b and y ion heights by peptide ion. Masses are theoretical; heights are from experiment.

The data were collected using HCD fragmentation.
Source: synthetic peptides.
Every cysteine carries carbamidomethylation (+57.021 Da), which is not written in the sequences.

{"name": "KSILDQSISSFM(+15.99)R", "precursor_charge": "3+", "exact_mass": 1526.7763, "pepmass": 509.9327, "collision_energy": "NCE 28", "Mz": [175.119,216.134,235.115,278.631,279.168,322.147,322.154,329.218,343.198,378.689,386.714,422.205,442.302,443.256,469.223,486.772,556.255,557.329,643.287,685.388,756.371,772.420,843.403,885.504,972.536], "rel": [26,7,18,29,10,129,129,26,43,39,93,3,63,3,126,59,228,63,999,100,93,406,46,56,6], "assignment": ["y1+","b2+","y3++","y4++","b5++","y5++","y2+","b3+","b6++","y6++","b7++","y7++","b4+","b8++","y3+","b9++","y4+","b5+","y5+","b6+","y6+","b7+","y7+","b8+","b9+"]}

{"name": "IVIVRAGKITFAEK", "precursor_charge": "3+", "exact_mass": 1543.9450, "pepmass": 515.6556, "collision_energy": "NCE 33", "Mz": [147.113,213.160,276.155,326.244,347.193,475.829,494.261,560.827,595.309,610.362,666.904,708.393,716.438,837.567,964.546], "rel": [102,211,39,9,52,6,33,17,58,147,999,26,435,25,11], "assignment": ["y1+","b2+","y2+","b3+","y3+","b9++","y4+","y10++","y5+","y11++","y12++","y6+","y13++","b8+","y9+"]}

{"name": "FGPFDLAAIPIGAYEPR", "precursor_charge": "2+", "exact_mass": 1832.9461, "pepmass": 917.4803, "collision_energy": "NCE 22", "Mz": [272.172,401.214,449.218,564.245,677.329,692.336,748.366,815.435,819.404,843.946,902.473,932.488,1015.557,1086.594,1142.625,1157.631,1270.683,1270.715,1385.742,1562.789], "rel": [68,28,29,96,55,45,92,161,171,28,999,389,270,273,24,244,114,114,65,26], "assignment": ["y2+","y3+","b4+","b5+","b6+","y6+","b7+","y15++","b8+","y16++","y8+","b9+","y9+","y10+","b11+","y11+","b13+","y12+","y13+","b15+"]}

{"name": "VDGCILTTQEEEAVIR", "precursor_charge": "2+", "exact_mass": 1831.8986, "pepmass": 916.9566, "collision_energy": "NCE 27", "Mz": [175.119,215.103,272.124,288.203,387.271,432.155,458.309,545.239,587.351,644.841,658.323,701.383,716.394,759.371,809.909,845.436,860.418,973.495,988.477,1074.543,1117.519,1175.590,1288.674,1375.605,1401.758,1545.710,1561.789,1618.811], "rel": [62,28,30,94,54,180,74,139,61,12,101,8,100,29,15,188,16,277,15,539,15,999,845,5,194,6,6,14], "assignment": ["y1+","b2+","b3+","y2+","y3+","b4+","y4+","b5+","y5+","y11++","b6+","y12++","y6+","b7+","y14++","y7+","b8+","y8+","b9+","y9+","b10+","y10+","y11+","b12+","y12+","b14+","y13+","y14+"]}

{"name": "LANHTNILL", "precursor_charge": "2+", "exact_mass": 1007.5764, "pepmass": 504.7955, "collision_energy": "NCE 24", "Mz": [132.102,185.128,245.186,326.164,358.270,382.706,436.230,439.248,537.278,651.321,764.405,824.462,877.489,895.500], "rel": [140,3,189,34,5,216,8,129,10,159,999,13,249,7], "assignment": ["y1+","b2+","y2+","b6++","y3+","b7++","b4+","b8++","b5+","b6+","b7+","y7+","b8+","y8+"]}

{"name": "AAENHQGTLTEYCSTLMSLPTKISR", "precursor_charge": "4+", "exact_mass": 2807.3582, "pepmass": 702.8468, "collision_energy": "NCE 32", "Mz": [143.081,175.119,262.151,301.187,351.219,375.235,405.180,451.277,503.330,512.246,516.797,523.226,552.953,573.339,576.768,604.378,623.863,651.284,667.379,701.430,708.306,747.394,809.354,814.515,828.926,846.421,893.447,901.547,922.438,943.971,1023.485,1032.587,1145.671,1152.528,1153.525,1246.719,1315.591,1333.751], "rel": [91,150,97,32,157,85,48,43,55,93,173,91,33,109,56,52,105,111,463,999,66,477,240,151,340,30,145,461,200,96,66,413,128,149,100,65,36,90], "assignment": ["b2+","y1+","y2+","y8+++","y6++","y3+","b8++","y8++","y4+","b10++","y9++","b5+","y14+++","y10++","b11++","y5+","y11++","b6+","y12++","y6+","b7+","y13++","b8+","y7+","y14++","y22+++","y15++","y8+","b9+","y16++","b10+","y9+","y10+","b11+","b21++","y11+","b12+","y12+"]}

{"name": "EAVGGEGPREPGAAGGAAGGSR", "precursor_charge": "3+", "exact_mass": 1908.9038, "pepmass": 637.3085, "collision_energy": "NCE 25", "Mz": [175.119,201.087,224.119,259.638,262.151,288.148,300.155,316.659,319.172,352.178,357.177,376.194,387.696,414.198,447.231,464.733,491.733,518.268,529.255,540.259,543.241,568.770,575.290,600.262,604.289,607.305,632.311,639.807,655.832,668.318,684.342,696.829,697.315,703.348,732.347,748.864,767.866,774.385,777.374,805.885,831.407,853.416,855.419,890.938,928.460,982.459,1207.570], "rel": [5,316,6,19,5,11,115,33,24,77,34,186,12,14,229,186,21,73,6,26,35,24,172,14,70,9,513,76,187,44,474,33,14,206,26,126,11,33,271,999,37,11,316,12,36,40,19], "assignment": ["y1+","b2+","y5++","y6++","y2+","y7++","b3+","y8++","y3+","y9++","b4+","y4+","y10++","b5+","y5+","y12++","b10++","y6+","y13++","b11++","b6+","b12++","y7+","b7+","b13++","y14++","y8+","b14++","y15++","b15++","y16++","b16++","b8+","y9+","b17++","y17++","b18++","y10+","y18++","y19++","y11+","b9+","y20++","y21++","y12+","b10+","b13+"]}